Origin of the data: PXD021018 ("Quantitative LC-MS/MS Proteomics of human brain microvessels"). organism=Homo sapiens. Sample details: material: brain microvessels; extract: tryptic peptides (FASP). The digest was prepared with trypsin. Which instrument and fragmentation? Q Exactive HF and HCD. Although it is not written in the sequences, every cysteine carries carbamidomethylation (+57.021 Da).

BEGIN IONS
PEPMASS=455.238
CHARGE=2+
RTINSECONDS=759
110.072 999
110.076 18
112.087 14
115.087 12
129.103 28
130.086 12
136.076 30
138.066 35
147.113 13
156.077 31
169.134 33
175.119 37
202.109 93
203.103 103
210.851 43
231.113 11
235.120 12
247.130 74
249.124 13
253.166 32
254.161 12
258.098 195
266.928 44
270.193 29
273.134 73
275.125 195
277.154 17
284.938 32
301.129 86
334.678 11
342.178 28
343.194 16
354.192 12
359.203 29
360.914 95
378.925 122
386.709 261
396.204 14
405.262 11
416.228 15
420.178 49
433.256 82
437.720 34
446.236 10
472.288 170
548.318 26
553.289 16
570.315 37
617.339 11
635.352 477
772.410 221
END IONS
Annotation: y(2) +PS at 203.103, y(3) +R at 359.203, y(4) +L at 472.288, y(5) +Y at 635.352, y(6) +H at 772.410, y(6)++ at 386.709, b(2) +HH at 275.125, b(5)++ +YLR at 354.192, y(3)-NH3 at 342.178, y(5)-H2O at 617.339, b(3)-H2O at 420.178, a(2) at 247.130, precursor-H2O++ at 446.236, int(RP) at 254.161, int(LR) at 270.193, int(HY-CO) at 273.134, int(YL) at 277.154, int(HY) at 301.129, int(YLR) at 433.256, int(HYLR) at 570.315, H immonium at 110.072, R-NH3 immonium at 112.087, Y immonium at 136.076
Best match: HHYLRPS (prob. 99%)
PTMs: none | Theoretical neutral mass: 908.4617 Da | Backbone bonds with an ion: 5 of 6 | Taxon: Homo sapiens | Measured neutral mass: 908.461 Da | Peptide ends: one end was not made by the enzyme | Residues whose order the peaks leave open: P6-S7